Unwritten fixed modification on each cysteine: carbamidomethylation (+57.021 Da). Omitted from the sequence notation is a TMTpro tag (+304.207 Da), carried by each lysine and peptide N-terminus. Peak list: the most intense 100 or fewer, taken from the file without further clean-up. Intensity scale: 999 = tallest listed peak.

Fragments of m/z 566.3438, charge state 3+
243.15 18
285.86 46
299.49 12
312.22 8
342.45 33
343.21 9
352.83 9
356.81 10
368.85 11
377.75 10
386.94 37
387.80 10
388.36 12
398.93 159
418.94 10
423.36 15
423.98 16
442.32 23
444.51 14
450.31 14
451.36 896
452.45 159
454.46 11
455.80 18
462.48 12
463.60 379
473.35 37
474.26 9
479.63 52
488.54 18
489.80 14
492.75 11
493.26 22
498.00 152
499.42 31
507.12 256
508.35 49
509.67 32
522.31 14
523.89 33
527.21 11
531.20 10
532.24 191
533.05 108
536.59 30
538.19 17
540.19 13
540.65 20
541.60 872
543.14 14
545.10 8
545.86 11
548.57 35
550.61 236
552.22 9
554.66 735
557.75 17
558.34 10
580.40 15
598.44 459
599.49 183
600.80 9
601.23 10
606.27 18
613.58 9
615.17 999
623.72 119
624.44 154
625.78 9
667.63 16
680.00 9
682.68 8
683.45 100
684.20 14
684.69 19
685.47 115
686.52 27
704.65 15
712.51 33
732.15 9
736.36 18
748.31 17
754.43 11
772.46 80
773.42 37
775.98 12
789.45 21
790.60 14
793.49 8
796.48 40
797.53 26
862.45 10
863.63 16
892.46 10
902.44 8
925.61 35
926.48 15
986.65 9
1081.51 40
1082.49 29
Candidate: PAPILESSFK
Confidence: 99%
Close rivals: none in contention
Chemical formula: C67[13C]14H131N13[15N]4O21 | Mass error: +2.3 ppm | Backbone bonds with an ion: 7 of 9 | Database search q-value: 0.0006
Explained peaks: 386.94 y4²⁺, 398.93 b5²⁺, 442.32 y5-H2O²⁺, 451.36 y1, 452.45 y1 iso1, 463.60 b6²⁺, 473.35 b2, 474.26 b2 iso1, 498.00 b7-H2O²⁺, 507.12 b7²⁺, 541.60 b8-H2O²⁺, 550.61 b8²⁺, 598.44 y2, 599.49 y2 iso1, 615.17 b9-H2O²⁺, 623.72 b9²⁺, 683.45 b4, 685.47 y3, 686.52 y3 iso1, 772.46 y4, 773.42 y4 iso1, 796.48 b5, 797.53 b5 iso1, 925.61 b6, 926.48 b6 iso1

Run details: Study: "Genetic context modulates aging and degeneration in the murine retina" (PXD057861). The material is from Mus musculus. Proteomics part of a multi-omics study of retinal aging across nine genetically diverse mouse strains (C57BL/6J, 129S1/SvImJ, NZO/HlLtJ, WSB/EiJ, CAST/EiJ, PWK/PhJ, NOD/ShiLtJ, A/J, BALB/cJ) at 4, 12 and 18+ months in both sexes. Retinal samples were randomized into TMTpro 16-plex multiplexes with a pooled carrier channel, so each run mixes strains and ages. Experimental condition: material: retina; mixed conditions: nine mouse strains at 4, 12 and 18 months, both sexes, plus pooled carrier channel. The proteins had been digested by trypsin. Tandem mass spectra were obtained on Orbitrap Eclipse by means of CID fragmentation. Expect fragment mass errors of up to 0.5 m/z.